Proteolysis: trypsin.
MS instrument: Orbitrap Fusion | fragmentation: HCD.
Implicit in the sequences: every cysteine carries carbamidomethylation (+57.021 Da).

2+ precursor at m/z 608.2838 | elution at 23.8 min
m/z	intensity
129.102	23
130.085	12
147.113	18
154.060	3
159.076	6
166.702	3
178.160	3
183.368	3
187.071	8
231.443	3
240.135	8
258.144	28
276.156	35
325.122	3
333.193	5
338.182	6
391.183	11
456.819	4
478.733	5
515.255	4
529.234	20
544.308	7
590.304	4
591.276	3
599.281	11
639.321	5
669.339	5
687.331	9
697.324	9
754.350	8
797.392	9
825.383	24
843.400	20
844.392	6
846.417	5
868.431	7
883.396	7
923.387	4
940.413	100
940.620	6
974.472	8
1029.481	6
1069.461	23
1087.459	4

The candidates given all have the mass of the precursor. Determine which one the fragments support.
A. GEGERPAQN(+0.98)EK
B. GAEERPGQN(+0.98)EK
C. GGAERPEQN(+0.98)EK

A, which is GEGERPAQN(+0.98)EK.

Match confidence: firm
Explained peaks: b9 at 940.413; y2 at 276.156; y2-H2O at 258.144; b8 at 825.383; y1-H2O at 129.102; b10 at 1069.461; b5 at 529.234; y1 at 147.113; y1-NH3 at 130.085; p-H2O(2+) at 599.281; y3 at 391.183; y6 at 687.331; b7 at 697.324; a8 at 797.392; b2 at 187.071; a2 at 159.076; y9(2+) at 515.255; b9-NH3 at 923.387